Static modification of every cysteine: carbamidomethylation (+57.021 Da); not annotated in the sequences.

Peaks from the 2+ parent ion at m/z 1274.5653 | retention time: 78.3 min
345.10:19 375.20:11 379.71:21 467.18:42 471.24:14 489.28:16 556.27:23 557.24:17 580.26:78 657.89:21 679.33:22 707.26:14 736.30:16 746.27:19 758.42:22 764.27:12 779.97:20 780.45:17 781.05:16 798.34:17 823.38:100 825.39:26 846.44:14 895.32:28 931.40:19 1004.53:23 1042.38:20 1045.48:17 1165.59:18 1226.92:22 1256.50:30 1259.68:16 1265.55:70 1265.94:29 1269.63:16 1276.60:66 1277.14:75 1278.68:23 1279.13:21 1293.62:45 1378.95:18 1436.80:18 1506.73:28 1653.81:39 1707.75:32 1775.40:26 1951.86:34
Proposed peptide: (+42.01)-SVM(+15.99)DESGMFNVQQTIGSVLCCK
Estimated probability: 0.90
Mods: acetylation on the N-terminus and oxidation on M3; Formula: C104H170N28O38S4; Monoisotopic mass: 2547.1114 Da; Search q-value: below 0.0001; Measured neutral mass: 2547.116 Da
Fragment ions:
y3: 467.18
y4: 580.26
y5: 679.33
b6: 707.26
b7-H2O: 746.27
b7: 764.27
y7: 823.38
b8: 895.32
b9: 1042.38
y10: 1165.59
p-H2O^2+: 1265.55
y11-NH3: 1276.60
y11: 1293.62
y13: 1506.73
y14: 1653.81
b15-H2O: 1707.75
b18-NH3: 1951.86

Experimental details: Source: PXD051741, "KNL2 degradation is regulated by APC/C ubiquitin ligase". Biological source: Arabidopsis thaliana. Experimental condition: extract: IgG bead affinity purification, in-gel tryptic digest. The digesting enzyme was trypsin. Measured on maXis.